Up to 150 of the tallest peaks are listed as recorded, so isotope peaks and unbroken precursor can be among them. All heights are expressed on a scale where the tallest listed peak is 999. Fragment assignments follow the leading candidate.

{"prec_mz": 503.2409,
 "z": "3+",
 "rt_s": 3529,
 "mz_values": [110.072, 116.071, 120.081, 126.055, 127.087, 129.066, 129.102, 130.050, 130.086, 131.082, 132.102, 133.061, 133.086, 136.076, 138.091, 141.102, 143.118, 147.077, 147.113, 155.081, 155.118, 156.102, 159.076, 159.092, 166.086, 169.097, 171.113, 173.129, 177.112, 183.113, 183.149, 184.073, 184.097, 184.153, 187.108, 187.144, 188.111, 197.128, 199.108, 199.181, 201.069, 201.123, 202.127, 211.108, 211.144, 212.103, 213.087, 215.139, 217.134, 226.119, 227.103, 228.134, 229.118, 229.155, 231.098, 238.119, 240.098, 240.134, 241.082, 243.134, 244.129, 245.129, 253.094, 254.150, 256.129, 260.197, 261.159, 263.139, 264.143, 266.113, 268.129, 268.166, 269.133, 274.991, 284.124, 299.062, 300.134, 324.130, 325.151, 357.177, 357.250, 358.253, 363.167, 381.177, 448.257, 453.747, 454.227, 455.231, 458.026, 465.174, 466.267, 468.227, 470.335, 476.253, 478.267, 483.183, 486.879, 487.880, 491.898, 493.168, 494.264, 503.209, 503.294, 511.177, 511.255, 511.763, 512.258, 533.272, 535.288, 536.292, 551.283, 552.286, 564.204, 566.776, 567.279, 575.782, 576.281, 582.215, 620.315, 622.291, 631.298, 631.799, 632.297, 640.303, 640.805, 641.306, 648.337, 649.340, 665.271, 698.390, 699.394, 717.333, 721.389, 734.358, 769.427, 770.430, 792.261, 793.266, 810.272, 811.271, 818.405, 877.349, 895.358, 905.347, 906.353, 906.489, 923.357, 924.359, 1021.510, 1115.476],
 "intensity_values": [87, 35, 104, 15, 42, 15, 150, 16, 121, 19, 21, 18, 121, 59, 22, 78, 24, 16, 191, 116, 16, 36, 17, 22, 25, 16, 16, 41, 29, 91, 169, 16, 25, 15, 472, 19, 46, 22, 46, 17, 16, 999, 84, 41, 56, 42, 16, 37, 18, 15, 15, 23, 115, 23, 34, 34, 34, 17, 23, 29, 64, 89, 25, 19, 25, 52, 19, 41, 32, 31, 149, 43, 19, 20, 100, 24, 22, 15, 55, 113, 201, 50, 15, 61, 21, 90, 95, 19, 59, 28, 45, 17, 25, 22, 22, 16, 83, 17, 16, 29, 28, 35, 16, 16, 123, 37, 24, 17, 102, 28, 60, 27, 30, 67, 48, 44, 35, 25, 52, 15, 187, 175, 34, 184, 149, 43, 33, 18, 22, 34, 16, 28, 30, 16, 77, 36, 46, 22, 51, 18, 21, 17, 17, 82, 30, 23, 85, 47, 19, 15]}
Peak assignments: a2 201.123 | y3 357.250 | y1 147.113 | y10-H2O++ 631.298 | y10++ 640.303 | y10-H2O++ isotope 631.799 | y1-H2O 129.102 | y10++ isotope 640.805 | y1-NH3 130.086 | b2 229.118 | y7++ 453.747 | imm. H 110.072 | a2 isotope 202.127 | y6 769.427 | y9-H2O++ 566.776 | y2 260.197 | y3 isotope 358.253 | y9-H2O++ isotope 567.279 | y9++ 575.782 | y10++ 2nd isotope 641.306 | b2-H2O 211.108 | y6 isotope 770.430 | y9++ isotope 576.281 | y10-H2O++ 2nd isotope 632.297 | y5 698.390 | internal-C[Nethylmaleimide]IPL 552.286 | y4 470.335 | y7 906.489 | y8 1021.510 | internal-EEDH 511.177 | y5 isotope 699.394 | internal-DHA 324.130
Proposed peptide: DLEEDHAC[Nethylmaleimide]IPLK [0.50]; else DLEEDHAC[Nethylmaleimide]IPIK [0.50]
I/L variants: identical fragment masses.
Measured neutral mass: 1506.701 Da

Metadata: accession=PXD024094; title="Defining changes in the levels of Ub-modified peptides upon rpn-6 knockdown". This one is from Caenorhabditis elegans. The sample: material: whole worms; genotype: wild type; time: day 5 of adulthood; extract: diGly (K-ε-GG) peptide enrichment; treatment: vector RNAi (control). Protein digestion was performed with trypsin. Which instrument and fragmentation? Q Exactive HF and HCD.